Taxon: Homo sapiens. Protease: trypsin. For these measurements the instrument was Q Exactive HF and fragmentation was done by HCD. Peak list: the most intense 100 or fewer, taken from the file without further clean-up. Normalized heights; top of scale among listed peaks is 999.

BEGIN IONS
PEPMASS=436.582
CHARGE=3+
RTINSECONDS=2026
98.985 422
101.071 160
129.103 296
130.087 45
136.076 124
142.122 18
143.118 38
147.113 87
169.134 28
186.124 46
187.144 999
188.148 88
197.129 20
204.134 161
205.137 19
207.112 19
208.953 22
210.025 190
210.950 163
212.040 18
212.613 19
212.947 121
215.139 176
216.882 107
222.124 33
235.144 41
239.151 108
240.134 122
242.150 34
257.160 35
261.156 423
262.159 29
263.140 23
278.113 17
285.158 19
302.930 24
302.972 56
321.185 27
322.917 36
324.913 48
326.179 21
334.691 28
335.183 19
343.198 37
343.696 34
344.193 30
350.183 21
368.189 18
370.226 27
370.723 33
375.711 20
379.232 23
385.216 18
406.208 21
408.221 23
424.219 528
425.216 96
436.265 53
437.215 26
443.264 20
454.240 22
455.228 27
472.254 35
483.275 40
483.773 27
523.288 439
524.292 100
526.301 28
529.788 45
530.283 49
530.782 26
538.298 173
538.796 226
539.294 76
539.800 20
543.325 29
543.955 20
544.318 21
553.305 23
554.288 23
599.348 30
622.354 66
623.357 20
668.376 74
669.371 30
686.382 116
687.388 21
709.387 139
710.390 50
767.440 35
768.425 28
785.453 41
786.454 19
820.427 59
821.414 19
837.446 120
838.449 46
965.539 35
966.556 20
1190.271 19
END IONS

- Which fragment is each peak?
  Imm-Q 101.071 | y1-H2O 129.103 | y1-NH3 130.087 | Imm-Y 136.076 | y1 147.113 | y2-H2O 186.124 | a2 187.144 | a2 iso1 188.148 | b2-H2O 197.129 | y2 204.134 | y2 iso1 205.137 | y4²⁺ 212.613 | b2 215.139 | internal VY-CO 235.144 | internal LQ 242.150 | internal QK 257.160 | y3 261.156 | y3 iso1 262.159 | internal VY 263.140 | internal YGG 278.113 | internal KQS-H2O 326.179 | b6-H2O²⁺ 334.691 | b6-NH3²⁺ 335.183 | b3 343.198 | internal KQS 344.193 | y4-H2O 406.208 | y4 424.219 | internal KQSV 443.264 | internal QKQS 472.254 | y9²⁺ 483.275 | y9²⁺ iso1 483.773 | y5 523.288 | y5 iso1 524.292 | y10-H2O²⁺ 538.298 | y10-NH3²⁺ 538.796 | y10-NH3²⁺ iso1 539.294 | y10-NH3²⁺ iso2 539.800 | b5 599.348 | y6 622.354 | y6 iso1 623.357 | b6-H2O 668.376 | b6 686.382 | b6 iso1 687.388 | y7 709.387 | y7 iso1 710.390 | b7-H2O 767.440 | b7-NH3 768.425 | b7 785.453 | b7 iso1 786.454 | y8-NH3 820.427 | y8 837.446 | y8 iso1 838.449 | y9 965.539

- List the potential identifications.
  TLQKQSVVYGGK
Confidence: 99%
Other candidates: -

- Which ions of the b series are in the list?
  b2, b3, b5, b6 and b7.